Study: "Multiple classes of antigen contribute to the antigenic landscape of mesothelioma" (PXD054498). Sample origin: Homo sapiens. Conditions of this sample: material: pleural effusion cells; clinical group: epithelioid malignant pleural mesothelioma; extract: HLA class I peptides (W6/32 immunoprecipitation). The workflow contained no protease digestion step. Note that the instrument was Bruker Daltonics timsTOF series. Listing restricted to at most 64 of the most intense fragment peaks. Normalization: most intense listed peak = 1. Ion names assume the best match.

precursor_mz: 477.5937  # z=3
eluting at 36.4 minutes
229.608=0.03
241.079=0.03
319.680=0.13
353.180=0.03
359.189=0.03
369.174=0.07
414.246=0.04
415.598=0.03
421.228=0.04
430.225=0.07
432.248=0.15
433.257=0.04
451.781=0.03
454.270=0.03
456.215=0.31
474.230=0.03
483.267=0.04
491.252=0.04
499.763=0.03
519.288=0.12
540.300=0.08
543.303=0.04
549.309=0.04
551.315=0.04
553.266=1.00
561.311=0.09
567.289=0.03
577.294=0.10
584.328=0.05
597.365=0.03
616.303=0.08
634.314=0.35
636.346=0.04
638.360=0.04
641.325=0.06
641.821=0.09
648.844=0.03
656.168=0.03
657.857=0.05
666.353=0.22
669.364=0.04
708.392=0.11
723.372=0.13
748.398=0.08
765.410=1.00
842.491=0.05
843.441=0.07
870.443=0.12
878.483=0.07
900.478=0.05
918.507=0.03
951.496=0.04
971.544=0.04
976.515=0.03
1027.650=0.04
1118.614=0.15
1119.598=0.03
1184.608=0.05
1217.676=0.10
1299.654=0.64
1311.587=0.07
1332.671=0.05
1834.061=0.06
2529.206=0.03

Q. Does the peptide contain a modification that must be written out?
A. No, nothing to report.

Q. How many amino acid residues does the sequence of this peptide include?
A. 13 amino acid residues.

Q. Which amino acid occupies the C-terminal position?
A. Leucine or isoleucine (L/I)

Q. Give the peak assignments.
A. y5 at 561.311, y6 +F at 708.392, y7 +G at 765.410, y8 +L at 878.483, b4 at 456.215, b5 +P at 553.266, b6 +L at 666.353, b7 +G at 723.372, b8 +F at 870.443, b9++ +K at 499.763, b10++ +V at 549.309, b11 +S at 1184.608, b12 +D at 1299.654, y5-H2O at 543.303, y7-NH3 at 748.398, b7-H2O++ at 353.180, b9-NH3++ at 491.252, b10-H2O++ at 540.300, b12-H2O++ at 641.325, b12-NH3++ at 641.821, a6 at 638.360, int KVSD at 430.225, int PRDPLG at 636.346

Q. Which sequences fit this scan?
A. SPRDPLGFKVSDL 99%

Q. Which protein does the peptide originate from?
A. Pleckstrin homology domain-containing family G member 2 (PLEKHG2, Q9H7P9), residues 370 to 382.

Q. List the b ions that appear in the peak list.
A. b4, b5, b6, b7, b8, b9, b10, b11 and b12.

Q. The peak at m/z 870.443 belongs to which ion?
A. That's b8 at m/z 870.443, in other words the first 8 residues (SPRDPLGF), charge 1+.